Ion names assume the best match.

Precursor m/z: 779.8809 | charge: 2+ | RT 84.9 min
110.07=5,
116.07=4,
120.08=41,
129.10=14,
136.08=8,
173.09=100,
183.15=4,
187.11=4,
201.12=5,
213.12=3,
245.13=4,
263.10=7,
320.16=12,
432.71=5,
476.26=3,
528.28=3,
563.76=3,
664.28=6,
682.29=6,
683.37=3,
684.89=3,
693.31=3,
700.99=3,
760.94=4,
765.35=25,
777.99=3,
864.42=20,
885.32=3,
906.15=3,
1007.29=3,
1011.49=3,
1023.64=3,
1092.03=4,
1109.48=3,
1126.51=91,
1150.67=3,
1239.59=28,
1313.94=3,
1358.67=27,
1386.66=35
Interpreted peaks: 173.09 y2 | 320.16 y3 | 476.26 b4 | 765.35 b7 | 864.42 b8 | 432.71 b8^2 | 1011.49 b9 | 1126.51 b10 | 563.76 b10^2 | 1239.59 b11 | 1386.66 b12 | 1109.48 b10-NH3 | 1358.67 a12 | 245.13 FP internal | 263.10 FD internal | 120.08 immonium F | 136.08 immonium Y
Top hit: RGVYSSDVFDIFPG (almost certain)
Modified residues: none; Chemical formula: C72H103N17O22; Matched intensity: 81%; From protein: Ceruloplasmin (CP, P00450); Position in protein: 1008-1021; Taxon: Homo sapiens; Residues whose order the peaks leave open: R1-Y4, S5-D7, P13-G14

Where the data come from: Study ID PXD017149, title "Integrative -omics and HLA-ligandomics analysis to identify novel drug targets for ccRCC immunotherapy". Material from Homo sapiens was analysed. Enzyme: none (no digestion step). Spectra were acquired by HCD fragmentation; the instrument was LTQ Orbitrap.